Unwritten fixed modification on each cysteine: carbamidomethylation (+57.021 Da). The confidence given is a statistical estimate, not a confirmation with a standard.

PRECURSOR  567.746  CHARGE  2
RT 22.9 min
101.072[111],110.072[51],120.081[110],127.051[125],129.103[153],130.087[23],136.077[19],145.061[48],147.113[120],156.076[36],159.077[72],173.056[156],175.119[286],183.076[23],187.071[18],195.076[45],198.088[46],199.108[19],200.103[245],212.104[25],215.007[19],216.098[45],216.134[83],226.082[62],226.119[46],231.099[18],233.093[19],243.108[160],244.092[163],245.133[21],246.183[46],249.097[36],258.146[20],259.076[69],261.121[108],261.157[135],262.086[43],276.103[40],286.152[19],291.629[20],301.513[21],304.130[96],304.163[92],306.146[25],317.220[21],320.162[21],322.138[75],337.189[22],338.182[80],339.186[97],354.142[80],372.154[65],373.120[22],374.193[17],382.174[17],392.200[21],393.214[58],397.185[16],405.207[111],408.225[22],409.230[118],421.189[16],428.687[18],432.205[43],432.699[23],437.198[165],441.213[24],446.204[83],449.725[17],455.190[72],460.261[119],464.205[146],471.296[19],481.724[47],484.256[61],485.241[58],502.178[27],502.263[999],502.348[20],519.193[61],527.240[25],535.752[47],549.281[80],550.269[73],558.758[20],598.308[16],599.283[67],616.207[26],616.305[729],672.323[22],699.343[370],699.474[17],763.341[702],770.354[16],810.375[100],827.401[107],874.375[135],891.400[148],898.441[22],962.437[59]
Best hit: GDAQM[+15.9949]NPTER, probability 99%
Molecular formula: C43H71N15O19S | Share of listed intensity explained: 64% | Backbone bonds with an ion: 8 of 9 | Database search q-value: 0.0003
Assigned peaks: {"101.072": "Imm-Q", "145.061": "a(2)", "159.077": "DA-CO internal", "173.056": "b(2)", "175.119": "y(1)", "187.071": "DA internal", "199.108": "PT internal", "200.103": "AQ internal", "212.104": "NP internal", "216.098": "a(3)", "226.082": "b(3)-H2O", "231.099": "TE internal", "244.092": "b(3)", "262.086": "M[+15.9949]N internal", "276.103": "QM[+15.9949] internal", "286.152": "y(2)-H2O", "304.163": "y(2)", "354.142": "b(4)-H2O", "372.154": "b(4)", "382.174": "y(6)++", "405.207": "y(3)", "437.198": "y(7)-H2O++", "446.204": "y(7)++", "449.725": "y(8)-CH4SO++", "455.190": "b(5)-CH4SO", "481.724": "y(8)++", "484.256": "y(4)-H2O", "485.241": "y(4)-NH3", "502.263": "y(4)", "519.193": "b(5)", "599.283": "y(5)-NH3", "616.207": "b(6)-NH3", "616.305": "y(5)", "699.343": "y(6)-CH4SO", "763.341": "y(6)", "827.401": "y(7)-CH4SO", "874.375": "y(7)-NH3", "891.400": "y(7)", "898.441": "y(8)-CH4SO", "962.437": "y(8)"}

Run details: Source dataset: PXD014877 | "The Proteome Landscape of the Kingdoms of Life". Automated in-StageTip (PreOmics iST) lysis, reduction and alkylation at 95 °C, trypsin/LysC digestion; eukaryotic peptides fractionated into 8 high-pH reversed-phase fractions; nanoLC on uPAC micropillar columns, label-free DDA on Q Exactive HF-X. Proteins were proteolysed with trypsin. Precursors were fragmented using HCD.